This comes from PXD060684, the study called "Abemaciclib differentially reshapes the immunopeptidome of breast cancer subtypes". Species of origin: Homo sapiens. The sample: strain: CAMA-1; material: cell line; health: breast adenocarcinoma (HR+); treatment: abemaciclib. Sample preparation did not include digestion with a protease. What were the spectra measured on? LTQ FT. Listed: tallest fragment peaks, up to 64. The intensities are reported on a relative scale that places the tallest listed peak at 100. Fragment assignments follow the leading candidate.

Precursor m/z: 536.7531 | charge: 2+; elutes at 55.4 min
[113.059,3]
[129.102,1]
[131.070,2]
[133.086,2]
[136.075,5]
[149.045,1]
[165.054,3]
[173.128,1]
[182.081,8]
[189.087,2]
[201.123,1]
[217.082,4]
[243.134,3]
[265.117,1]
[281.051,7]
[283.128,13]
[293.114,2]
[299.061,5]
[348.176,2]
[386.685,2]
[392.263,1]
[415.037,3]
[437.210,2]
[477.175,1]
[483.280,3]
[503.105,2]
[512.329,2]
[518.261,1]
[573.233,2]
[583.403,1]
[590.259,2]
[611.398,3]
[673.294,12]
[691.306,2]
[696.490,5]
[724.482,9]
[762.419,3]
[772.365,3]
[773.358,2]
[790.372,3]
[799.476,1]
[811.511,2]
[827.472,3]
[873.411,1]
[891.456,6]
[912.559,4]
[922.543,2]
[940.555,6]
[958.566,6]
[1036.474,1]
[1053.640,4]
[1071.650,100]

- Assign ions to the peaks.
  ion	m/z
y1	182.081
y2	283.128
b4	477.175
b5	590.259
b6	691.306
b7	790.372
y2-H2O	265.117
b5-NH3	573.233
b6-H2O	673.294
b7-H2O	772.365
b8-H2O	873.411
Y immonium	136.075

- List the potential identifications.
  QM(+15.99)SNITVTY - 0.99
Another precursor seems to contribute: RLNKVISEL (2+), giving y3 348.176, b4 512.329, b5 611.398, b6 724.482, b7 811.511, b8 940.555